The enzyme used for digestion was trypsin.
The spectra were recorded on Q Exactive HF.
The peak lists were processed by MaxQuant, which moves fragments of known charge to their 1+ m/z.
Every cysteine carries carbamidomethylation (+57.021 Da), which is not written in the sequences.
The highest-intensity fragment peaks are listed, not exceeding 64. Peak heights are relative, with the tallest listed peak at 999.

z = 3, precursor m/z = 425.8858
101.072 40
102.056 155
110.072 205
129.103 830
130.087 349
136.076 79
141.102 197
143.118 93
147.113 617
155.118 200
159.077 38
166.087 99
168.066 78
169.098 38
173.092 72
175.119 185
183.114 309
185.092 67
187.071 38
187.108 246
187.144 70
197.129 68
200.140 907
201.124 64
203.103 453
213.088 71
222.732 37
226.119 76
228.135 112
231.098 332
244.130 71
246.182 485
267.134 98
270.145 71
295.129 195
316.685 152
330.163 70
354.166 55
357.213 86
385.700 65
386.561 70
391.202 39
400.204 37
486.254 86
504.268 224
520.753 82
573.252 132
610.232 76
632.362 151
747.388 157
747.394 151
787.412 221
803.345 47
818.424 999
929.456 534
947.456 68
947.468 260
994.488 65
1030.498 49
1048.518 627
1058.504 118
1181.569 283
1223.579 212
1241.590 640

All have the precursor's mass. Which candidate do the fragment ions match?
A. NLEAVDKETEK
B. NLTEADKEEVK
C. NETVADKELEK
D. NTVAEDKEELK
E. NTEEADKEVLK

B, i.e. NLTEADKEEVK. Match counts for b and y ions: 4 for A, 10 for B, 1 for C, 1 for D and 1 for E.

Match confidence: very strong, 99%
Peak identities:
- 102.056: imm E
- 129.103: y1-H2O
- 130.087: y1-NH3
- 147.113: y1
- 159.077: int AD-CO
- 187.071: int AD
- 200.140: a2
- 203.103: int TE-CO
- 213.088: int TE-H2O
- 228.135: b2
- 231.098: int TE
- 244.130: int DK
- 246.182: y2
- 316.685: y5++
- 357.213: y3-H2O
- 486.254: y4-H2O
- 504.268: y4
- 632.362: y5
- 747.388: y6
- 818.424: y7
- 929.456: y8-H2O
- 947.468: y8
- 1030.498: y9-H2O
- 1048.518: y9